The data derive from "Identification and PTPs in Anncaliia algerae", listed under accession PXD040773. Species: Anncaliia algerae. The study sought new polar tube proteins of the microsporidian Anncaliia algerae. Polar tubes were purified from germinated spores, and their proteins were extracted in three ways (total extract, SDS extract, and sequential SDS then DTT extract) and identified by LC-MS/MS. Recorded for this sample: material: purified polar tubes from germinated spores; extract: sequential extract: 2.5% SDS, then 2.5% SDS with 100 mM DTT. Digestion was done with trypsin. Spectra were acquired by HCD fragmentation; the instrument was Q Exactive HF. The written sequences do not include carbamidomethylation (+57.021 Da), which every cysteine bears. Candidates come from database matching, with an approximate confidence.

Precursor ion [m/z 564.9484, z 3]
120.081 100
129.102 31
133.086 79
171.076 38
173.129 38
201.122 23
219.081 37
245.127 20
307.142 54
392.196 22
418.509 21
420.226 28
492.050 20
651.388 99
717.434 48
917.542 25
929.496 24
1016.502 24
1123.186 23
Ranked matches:
1. DMESQANSILLALCK, 90%
Modifications: only the fixed ones
Theoretical neutral mass: 1691.8222 Da
Matched intensity: 30%
Bonds covered: 4 of 14
Protein match: Ribosomal protein eL8/eL30/eS12/Gadd45 domain-containing protein (H312_00590, A0A059F4B9)
Residues: 49-63
Organism: Anncaliia algerae
Marked peaks:
129.10: y1-H2O
219.08: a2
307.14: y2
420.23: y3
717.43: y6
917.54: y8